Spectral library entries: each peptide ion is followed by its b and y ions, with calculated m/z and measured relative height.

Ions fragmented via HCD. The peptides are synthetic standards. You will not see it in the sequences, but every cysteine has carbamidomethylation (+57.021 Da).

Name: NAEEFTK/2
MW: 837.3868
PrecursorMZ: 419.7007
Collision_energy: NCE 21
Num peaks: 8
147.113 36 y1
186.087 40 b2
248.160 23 y2
315.130 15 b3
395.229 11 y3
524.271 23 y4
653.314 100 y5
724.351 36 y6

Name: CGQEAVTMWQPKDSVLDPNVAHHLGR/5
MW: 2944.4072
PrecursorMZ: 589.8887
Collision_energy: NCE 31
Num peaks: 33
175.119 8 y1
218.059 3 b2
232.140 4 y2
241.645 2 y4++
310.175 7 y5++
334.186 14 y9+++
345.224 6 y3
345.693 3 y6++
346.118 16 b3
395.228 6 y7++
452.249 7 y8++
475.161 21 b4
482.283 14 y4
500.775 100 y9++
546.198 33 b5
558.289 19 y10++
585.648 11 y16+++
614.831 11 y11++
619.342 15 y5
645.266 8 b6
664.365 2 y12++
690.361 33 y18+++
690.379 33 y6
707.881 2 y13++
734.041 13 y19+++
746.314 4 b7
765.395 4 y14++
767.723 22 y20+++
789.448 4 y7
877.968 23 y16++
903.491 3 y8
1000.544 10 y9
1115.570 2 y10

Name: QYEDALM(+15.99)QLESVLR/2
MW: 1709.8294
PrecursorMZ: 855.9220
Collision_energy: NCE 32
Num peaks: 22
175.119 39 y1
288.203 37 y2
292.129 28 b2
387.271 14 y3
421.172 19 b3
474.303 71 y4
496.266 7 y8++
536.199 8 b4
552.808 6 y9++
603.346 80 y5
607.236 10 b5
716.430 68 y6
720.320 5 b6
844.489 100 y7
867.355 3 b7
991.524 97 y8
1104.608 48 y9
1108.498 2 b9
1175.645 31 y10
1290.672 39 y11
1419.715 44 y12
1582.778 4 y13

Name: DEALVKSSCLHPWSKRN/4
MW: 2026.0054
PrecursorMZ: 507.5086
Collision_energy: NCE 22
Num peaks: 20
133.061 3 y1
245.077 22 b2
316.114 6 b3
394.214 3 y6++
429.198 2 b4
457.891 1 y11+++
500.589 5 y12+++
519.286 1 y8++
528.266 1 b5
533.612 14 y13+++
571.307 23 y14+++
594.986 100 y15+++
599.301 1 y9++
620.803 1 b11++
632.325 1 b16+++
638.000 2 y16+++
642.817 1 y10++
686.333 4 y11++
750.380 1 y12++
787.421 1 y6

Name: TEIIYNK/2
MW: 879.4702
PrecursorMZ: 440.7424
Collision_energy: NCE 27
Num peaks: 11
147.113 9 y1
231.098 86 b2
261.156 25 y2
269.155 1 y4++
325.697 2 y5++
344.182 12 b3
424.219 46 y3
457.266 1 b4
537.303 47 y4
650.387 100 y5
779.430 14 y6

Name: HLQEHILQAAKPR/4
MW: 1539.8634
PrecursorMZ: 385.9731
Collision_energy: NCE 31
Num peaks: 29
136.589 4 y2++
175.119 26 y1
236.156 5 y4++
251.150 21 b2
271.674 3 y5++
272.172 100 y2
323.159 50 b5++
335.703 5 y6++
345.214 11 y9+++
379.209 7 b3
379.701 51 b6++
392.245 17 y7++
400.267 36 y3
436.243 36 b7++
448.787 12 y8++
468.609 7 y12+++
471.304 35 y4
500.272 50 b8++
508.251 26 b4
517.317 6 y9++
535.791 21 b9++
542.341 35 y5
581.838 3 y10++
645.310 32 b5
670.399 15 y6
758.394 11 b6
783.484 11 y7
871.478 7 b7
896.568 2 y8

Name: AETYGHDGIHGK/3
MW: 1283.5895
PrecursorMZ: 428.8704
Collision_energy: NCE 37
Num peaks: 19
147.113 26 y1
201.087 56 b2
204.134 94 y2
256.153 2 y5++
302.135 2 b3
330.143 8 b6++
341.193 100 y3
382.196 39 y7++
410.707 32 y8++
454.277 4 y4
472.709 5 b9++
492.238 13 y9++
511.299 42 y5
542.762 3 y10++
626.326 49 y6
763.385 13 y7
820.406 35 y8
944.411 2 b9
983.469 4 y9

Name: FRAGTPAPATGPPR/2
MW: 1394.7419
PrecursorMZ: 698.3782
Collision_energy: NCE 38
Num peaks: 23
175.119 21 y1
272.172 4 y2
304.177 24 b2
348.195 3 y7++
369.224 11 y3
399.716 7 b8++
426.246 14 y4
432.235 7 b4
432.240 7 y9++
527.294 4 y5
533.283 9 b5
598.331 7 y6
624.844 8 y13++
695.383 39 y7
701.373 35 b7
766.421 11 y8
863.473 100 y9
869.463 9 b9
964.521 4 y10
970.510 9 b10
1021.543 24 y11
1027.532 40 b11
1092.580 52 y12

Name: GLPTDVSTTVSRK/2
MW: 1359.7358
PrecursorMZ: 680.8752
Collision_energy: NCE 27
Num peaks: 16
147.113 2 y1
171.113 3 b2
390.246 1 y3
484.240 1 b5
489.314 1 y4
583.309 2 b6
590.362 2 y5
595.822 100 y11++
670.341 1 b7
691.410 2 y6
778.442 9 y7
877.510 4 y8
992.537 4 y9
1093.585 3 y10
1190.638 6 y11
1214.638 1 b12

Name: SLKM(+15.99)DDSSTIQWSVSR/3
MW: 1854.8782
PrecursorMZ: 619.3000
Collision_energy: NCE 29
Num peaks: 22
175.119 13 y1
201.123 10 b2
262.151 9 y2
317.669 2 y5++
361.219 13 y3
381.698 5 y6++
448.251 48 y4
491.213 3 b9++
591.281 4 b5
611.785 5 b11++
634.331 100 y5
706.308 8 b6
762.389 86 y6
793.340 6 b7
797.875 23 b14++
828.388 3 y14++
875.473 12 y7
880.372 6 b8
976.521 5 y8
981.419 21 b9
1094.503 6 b10
1222.562 6 b11

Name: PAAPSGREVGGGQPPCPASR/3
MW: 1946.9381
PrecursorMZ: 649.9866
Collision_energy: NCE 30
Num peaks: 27
169.097 37 b2
175.119 1 y1
215.624 1 y4++
240.134 35 b3
295.639 1 y5++
337.187 1 b4
344.166 5 y6++
383.696 1 b8++
392.692 69 y7++
430.241 6 y4
433.230 1 b9++
518.762 1 b12++
582.791 16 b13++
590.271 2 y5
631.318 3 b14++
687.324 18 y6
762.870 3 y15++
766.384 1 b8
784.377 39 y7
806.386 4 y16++
854.913 100 y17++
890.431 52 y18++
922.474 1 b10
925.950 31 y19++
1036.517 4 b12
1083.500 1 y11
1164.576 20 b13

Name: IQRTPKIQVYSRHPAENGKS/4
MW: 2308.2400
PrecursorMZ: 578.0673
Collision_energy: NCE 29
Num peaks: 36
106.050 22 y1
234.145 5 y2
242.150 9 b2
242.154 9 b6+++
291.166 3 y3
351.674 14 y7++
362.727 20 b6++
398.251 3 b3
405.209 6 y4
419.269 36 b7++
420.204 3 y8++
483.298 15 b8++
490.956 8 b12+++
491.580 6 y13+++
499.299 6 b4
529.274 24 y14+++
532.832 12 b9++
536.642 24 b13+++
541.771 7 y10++
568.993 5 b14+++
592.672 18 b15+++
623.302 29 y11++
635.687 25 b16+++
672.836 39 y12++
673.701 43 b17+++
690.040 3 y18+++
692.708 100 b18+++
702.342 11 y7
724.446 35 b6
732.726 9 y19+++
735.406 30 b19+++
735.931 9 b12++
736.866 30 y13++
793.408 12 y14++
804.460 26 b13++
837.531 5 b7